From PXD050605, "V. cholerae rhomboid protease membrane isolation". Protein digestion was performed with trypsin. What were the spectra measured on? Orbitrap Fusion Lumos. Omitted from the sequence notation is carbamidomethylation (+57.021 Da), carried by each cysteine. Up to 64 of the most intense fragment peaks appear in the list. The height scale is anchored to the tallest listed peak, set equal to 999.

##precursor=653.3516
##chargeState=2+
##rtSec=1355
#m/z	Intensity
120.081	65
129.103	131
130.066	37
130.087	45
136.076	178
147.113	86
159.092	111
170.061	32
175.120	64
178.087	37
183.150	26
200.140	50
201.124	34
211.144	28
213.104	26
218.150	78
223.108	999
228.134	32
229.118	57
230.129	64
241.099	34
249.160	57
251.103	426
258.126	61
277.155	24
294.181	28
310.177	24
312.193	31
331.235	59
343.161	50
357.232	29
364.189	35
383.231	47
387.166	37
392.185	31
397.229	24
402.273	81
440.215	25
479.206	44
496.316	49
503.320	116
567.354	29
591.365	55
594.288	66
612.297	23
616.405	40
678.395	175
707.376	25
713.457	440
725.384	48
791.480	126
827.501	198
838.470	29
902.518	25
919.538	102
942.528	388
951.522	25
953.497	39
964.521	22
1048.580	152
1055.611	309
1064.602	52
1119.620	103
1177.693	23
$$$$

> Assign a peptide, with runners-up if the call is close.
SYLDNPLTALAK
Certainty: fairly confident

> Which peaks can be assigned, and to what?
129.10 y1-H2O+; 130.09 y1-NH3+; 136.08 imm. Y; 147.11 y1+; 183.15 int(PL-CO); 200.14 y2-H2O+; 201.12 y2-NH3+; 211.14 int(PL); 218.15 y2+; 223.11 a2+; 229.12 int(LD); 249.16 int(YL-CO); 251.10 b2+; 277.16 int(YL); 294.18 int(PLT-H2O); 312.19 int(PLT); 331.24 y3+; 343.16 int(LDN); 357.23 y7++; 364.19 b3+; 383.23 int(PLTA); 392.19 int(YLD); 402.27 y4+; 440.22 int(LDNP); 496.32 int(PLTAL); 503.32 y5+; 567.35 int(PLTALA); 616.41 y6+; 713.46 y7+; 827.50 y8+; 942.53 y9+; 1055.61 y10+

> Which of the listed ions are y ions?
y1, y2, y3, y4, y5, y6, y7, y8, y9 and y10.

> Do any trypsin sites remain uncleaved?
No, none.

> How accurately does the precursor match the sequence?
Expected m/z 653.3561; deviation -6.9 ppm.